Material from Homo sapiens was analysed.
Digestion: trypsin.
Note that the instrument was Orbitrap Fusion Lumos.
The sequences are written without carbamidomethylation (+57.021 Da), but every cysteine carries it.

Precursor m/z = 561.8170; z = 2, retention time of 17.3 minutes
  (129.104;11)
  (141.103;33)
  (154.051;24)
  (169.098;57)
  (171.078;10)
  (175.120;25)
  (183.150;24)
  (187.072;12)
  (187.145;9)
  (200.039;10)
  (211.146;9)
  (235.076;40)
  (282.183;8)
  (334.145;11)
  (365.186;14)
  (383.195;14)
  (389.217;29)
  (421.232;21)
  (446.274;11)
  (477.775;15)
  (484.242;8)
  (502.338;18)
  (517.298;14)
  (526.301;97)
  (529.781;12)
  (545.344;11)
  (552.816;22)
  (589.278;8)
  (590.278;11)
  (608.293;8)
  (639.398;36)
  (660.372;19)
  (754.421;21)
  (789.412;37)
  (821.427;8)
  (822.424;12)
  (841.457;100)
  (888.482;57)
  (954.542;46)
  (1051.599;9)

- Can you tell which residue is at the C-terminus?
  The residue is arginine (R).

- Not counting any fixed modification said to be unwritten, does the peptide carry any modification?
  No, there is none to report.

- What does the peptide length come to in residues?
  It contains 10 residues.

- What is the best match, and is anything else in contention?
  APISDHTLLR (confidence 0.99)

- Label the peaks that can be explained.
  y1+ = 175.120 | y4+ = 502.338 | y5+ = 639.398 | y6+ = 754.421 | y7+ = 841.457 | y7++ = 421.232 | y8+ = 954.542 | y8++ = 477.775 | y9+ = 1051.599 | y9++ = 526.301 | b2+ = 169.098 | b3+ = 282.183 | b5+ = 484.242 | y9-H2O++ = 517.298 | a2+ = 141.103 | precursor-H2O++ = 552.816 | int. PI-CO = 183.150 | int. PI = 211.146

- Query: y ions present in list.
  y1, y4, y5, y6, y7, y8 and y9.

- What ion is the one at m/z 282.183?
  The peak at m/z 282.183 is the ion b3+, which here means the first 3 residues (API), charge 1+.